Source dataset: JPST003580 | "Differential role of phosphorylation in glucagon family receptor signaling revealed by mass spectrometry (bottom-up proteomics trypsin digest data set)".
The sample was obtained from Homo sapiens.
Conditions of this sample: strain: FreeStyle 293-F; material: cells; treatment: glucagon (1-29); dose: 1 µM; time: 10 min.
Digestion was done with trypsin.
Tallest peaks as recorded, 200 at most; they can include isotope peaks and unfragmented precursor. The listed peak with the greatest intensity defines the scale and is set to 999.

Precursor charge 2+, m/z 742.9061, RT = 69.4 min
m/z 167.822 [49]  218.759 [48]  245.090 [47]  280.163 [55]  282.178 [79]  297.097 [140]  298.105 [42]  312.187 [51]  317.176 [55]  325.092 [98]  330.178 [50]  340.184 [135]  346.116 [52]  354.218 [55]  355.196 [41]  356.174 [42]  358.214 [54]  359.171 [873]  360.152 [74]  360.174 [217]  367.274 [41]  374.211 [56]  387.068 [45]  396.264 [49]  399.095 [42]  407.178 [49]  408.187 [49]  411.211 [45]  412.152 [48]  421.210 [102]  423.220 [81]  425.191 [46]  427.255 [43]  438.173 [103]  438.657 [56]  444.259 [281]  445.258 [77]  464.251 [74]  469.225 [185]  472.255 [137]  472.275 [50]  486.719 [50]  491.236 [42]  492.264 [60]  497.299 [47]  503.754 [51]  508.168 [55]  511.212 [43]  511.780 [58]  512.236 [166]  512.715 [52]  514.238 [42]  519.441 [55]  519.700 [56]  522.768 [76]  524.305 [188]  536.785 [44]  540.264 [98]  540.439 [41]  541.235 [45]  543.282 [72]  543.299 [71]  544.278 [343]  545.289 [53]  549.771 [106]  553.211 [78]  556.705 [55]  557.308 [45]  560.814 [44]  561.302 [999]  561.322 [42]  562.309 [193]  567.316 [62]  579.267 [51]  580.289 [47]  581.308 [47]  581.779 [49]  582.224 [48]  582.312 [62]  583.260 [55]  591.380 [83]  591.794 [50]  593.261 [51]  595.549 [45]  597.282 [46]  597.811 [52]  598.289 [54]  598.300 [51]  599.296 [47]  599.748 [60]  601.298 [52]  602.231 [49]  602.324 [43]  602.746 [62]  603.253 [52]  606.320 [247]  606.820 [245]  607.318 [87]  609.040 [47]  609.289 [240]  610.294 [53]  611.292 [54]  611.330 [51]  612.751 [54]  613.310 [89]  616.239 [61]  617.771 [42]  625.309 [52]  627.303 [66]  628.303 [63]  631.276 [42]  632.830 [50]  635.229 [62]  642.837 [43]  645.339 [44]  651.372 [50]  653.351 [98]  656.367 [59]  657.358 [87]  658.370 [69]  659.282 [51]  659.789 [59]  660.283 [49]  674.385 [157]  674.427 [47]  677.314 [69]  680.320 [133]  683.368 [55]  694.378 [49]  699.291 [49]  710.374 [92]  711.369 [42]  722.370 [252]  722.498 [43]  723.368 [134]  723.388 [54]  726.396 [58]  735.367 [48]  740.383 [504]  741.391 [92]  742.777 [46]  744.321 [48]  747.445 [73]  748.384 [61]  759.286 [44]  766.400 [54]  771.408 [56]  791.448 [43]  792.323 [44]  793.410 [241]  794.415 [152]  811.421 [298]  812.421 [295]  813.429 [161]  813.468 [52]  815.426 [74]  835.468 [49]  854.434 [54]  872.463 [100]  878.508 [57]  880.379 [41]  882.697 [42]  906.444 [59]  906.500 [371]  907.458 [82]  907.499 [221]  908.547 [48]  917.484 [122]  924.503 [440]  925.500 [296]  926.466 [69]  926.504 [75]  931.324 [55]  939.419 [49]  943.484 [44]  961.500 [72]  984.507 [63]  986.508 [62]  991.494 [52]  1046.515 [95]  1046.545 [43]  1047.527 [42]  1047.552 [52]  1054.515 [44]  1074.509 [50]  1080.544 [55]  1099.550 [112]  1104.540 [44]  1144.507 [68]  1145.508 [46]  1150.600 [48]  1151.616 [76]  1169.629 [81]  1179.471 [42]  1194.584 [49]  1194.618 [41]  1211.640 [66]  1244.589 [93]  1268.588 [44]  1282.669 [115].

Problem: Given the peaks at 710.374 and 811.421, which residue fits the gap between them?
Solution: Difference 101.047, in line with threonine (T) (residue mass 101.048).

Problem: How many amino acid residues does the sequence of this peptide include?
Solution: 14 residues long.

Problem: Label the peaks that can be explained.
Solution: y4 = 464.251, y5 +P = 561.302, y6 +L = 674.385, y9 +EGT = 961.500, b3 +IAP = 282.178, b5 +LE = 524.305, b6 +E = 653.351, b7 +G = 710.374, b8 +T = 811.421, b9 +L = 924.503, b12 +PFN = 1282.669, y5-NH3 = 544.278, y6-NH3 = 657.358, y8-NH3 = 815.426, y9-H2O = 943.484, b8-H2O = 793.410, b9-H2O = 906.500, int. PLE = 340.184, int. LPF = 358.214, int. PFN = 359.171, int. LPFN = 472.255, int. PFN isotope = 360.174, y5 isotope = 562.309, b8-H2O isotope = 794.415, b8 isotope = 812.421, b8 2nd isotope = 813.429, b9-H2O isotope = 907.499, b9 isotope = 925.500, b9 2nd isotope = 926.504

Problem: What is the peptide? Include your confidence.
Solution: IAPLEEGTLPFNLA - 99%